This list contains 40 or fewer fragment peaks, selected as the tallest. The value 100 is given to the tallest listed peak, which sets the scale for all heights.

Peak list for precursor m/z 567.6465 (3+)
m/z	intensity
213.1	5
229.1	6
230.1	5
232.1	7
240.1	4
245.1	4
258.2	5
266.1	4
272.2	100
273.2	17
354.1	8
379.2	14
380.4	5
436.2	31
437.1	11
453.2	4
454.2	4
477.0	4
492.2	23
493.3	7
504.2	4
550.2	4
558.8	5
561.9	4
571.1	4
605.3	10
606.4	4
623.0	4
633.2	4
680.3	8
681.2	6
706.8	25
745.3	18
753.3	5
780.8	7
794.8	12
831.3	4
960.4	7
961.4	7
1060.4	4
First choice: QELVEVVEFLKDPR (prob. 60%) / none of these (prob. 40%)
Matched peaks:
y2	272.2
b12-NH3^2 or b12-H2O^2	706.8
b6-H2O	680.3
b3-NH3	354.1
b2-H2O	240.1
parent-H2O^3	561.9

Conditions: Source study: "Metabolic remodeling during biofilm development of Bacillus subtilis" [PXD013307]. The sample originates from Bacillus subtilis subsp. subtilis NCIB 3610 = ATCC 6051 = DSM 10. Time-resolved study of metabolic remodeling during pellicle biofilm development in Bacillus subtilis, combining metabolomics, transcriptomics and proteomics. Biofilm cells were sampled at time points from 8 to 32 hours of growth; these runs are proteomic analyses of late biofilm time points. Sample conditions: strain: NCIB 3610; material: pellicle biofilm cells; time: 28 h. The digest was prepared with trypsin. The fragments were produced by HCD. Fragments were measured at unit resolution, so match them within 0.5 m/z.